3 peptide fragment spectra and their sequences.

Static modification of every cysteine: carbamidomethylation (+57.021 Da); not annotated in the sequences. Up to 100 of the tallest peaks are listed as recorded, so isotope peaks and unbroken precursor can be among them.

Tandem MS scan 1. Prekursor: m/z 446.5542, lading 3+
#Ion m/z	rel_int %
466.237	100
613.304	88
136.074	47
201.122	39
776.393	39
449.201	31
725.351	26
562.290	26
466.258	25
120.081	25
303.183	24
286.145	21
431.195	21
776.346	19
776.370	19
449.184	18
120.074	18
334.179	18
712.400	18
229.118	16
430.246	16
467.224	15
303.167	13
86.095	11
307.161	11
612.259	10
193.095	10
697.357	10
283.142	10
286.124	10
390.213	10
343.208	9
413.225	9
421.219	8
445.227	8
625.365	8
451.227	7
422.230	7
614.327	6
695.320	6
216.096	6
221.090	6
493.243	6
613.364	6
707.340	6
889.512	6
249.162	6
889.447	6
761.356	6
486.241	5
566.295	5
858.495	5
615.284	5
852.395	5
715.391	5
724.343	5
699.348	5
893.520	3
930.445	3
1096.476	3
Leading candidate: DLGYIYFYQR
Assignment confidence: 0.99
Annotated peaks:
* 86.095 = imm L/I
* 120.081 = imm F
* 136.074 = imm Y
* 193.095 = internal-GY-28
* 201.122 = a2
* 221.090 = internal-GY
* 229.118 = b2
* 286.145 = b3
* 303.183 = y2
* 307.161 = y4(2+)
* 431.195 = b4-18
* 449.201 = b4
* 466.237 = y3
* 562.290 = b5
* 613.304 = y4
* 697.357 = a6
* 707.340 = b6-18
* 725.351 = b6
* 776.370 = y5
* 889.447 = y6

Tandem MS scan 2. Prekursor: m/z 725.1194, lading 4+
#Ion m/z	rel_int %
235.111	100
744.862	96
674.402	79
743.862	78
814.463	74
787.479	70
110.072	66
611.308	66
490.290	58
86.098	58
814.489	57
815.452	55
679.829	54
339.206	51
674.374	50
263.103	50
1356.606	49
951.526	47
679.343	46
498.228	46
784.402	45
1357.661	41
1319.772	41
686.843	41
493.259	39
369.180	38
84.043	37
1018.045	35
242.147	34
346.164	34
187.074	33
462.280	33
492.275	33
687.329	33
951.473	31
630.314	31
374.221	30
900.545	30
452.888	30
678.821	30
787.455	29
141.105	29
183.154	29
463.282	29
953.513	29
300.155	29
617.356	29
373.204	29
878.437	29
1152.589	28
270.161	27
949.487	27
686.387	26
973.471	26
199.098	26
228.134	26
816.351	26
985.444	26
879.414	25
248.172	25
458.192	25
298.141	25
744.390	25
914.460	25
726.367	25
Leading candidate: GELCDLQGRLQSVEESLHSNQEKIK
Assignment confidence: 0.90
Annotated peaks:
* 86.098 = imm L/I
* 110.072 = imm H
* 187.074 = b2
* 300.155 = b3
* 492.275 = y8(2+)
* 679.343 = b12(2+)
* 816.351 = b7
* 878.437 = y15(2+)
* 1357.661 = b12

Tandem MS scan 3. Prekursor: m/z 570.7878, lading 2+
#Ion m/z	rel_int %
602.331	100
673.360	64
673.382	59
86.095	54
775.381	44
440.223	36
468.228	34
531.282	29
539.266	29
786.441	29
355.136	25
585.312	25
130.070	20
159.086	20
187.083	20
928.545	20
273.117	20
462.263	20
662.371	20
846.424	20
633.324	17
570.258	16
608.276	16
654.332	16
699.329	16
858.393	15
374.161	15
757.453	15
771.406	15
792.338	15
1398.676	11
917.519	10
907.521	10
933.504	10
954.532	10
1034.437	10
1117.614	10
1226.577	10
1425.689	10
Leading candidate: (pyro)-QGWLAALQDR
Assignment confidence: 0.90
Annotated peaks:
* 86.095 = imm L/I
* 273.117 = y2-17
* 355.136 = b3
* 468.228 = b4
* 531.282 = y4
* 539.266 = b5
* 602.331 = y5
* 673.360 = y6
* 786.441 = y7
* 954.532 = y8-18

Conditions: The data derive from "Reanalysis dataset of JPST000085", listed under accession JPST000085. The origin of the sample is Homo sapiens. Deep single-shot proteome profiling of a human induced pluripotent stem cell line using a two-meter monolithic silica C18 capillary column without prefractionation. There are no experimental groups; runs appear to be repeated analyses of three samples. iPSC (585A1) protein digest analysed without prefractionation on a 2-m monolithic silica C18 capillary column, TripleTOF 5600; searched with ProteinPilot, X!Tandem and Comet against UniProt/Swiss-Prot human, 1% FDR. Enzyme used for proteolysis: trypsin. MS used: TripleTOF 5600.